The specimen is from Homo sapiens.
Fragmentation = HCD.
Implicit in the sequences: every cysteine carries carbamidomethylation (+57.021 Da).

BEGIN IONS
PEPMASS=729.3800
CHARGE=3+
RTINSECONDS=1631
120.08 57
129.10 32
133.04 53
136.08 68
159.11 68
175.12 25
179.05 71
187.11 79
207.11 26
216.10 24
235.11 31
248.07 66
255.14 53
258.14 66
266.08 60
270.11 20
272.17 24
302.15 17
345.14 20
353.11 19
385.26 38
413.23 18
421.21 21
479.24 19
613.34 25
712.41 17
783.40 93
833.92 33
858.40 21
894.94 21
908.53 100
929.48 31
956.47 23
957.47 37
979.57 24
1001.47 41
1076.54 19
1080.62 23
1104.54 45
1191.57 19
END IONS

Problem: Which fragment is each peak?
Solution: 136.08: imm Y, 159.11: a2, 175.12: y1, 187.11: b2, 207.11: y3²⁺, 235.11: AY internal, 258.14: b3, 270.11: PGD internal, 413.23: y3, 421.21: b4, 613.34: y5, 712.41: y6, 783.40: y15²⁺, 833.92: y16²⁺, 908.53: y8, 956.47: y18-NH3²⁺, 979.57: y9, 1080.62: y10

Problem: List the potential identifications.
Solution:
1) SVAYVTPGDSETAPVVTVTHR [highly likely, 90%]

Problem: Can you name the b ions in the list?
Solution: b2, b3 and b4.

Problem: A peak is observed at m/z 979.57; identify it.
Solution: You are looking at y9 at m/z 979.57, which corresponds to the last 9 residues (APVVTVTHR), charge 1+.

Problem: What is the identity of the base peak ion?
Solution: m/z 908.53 corresponds to y8, i.e. the last 8 residues (PVVTVTHR), charge 1+.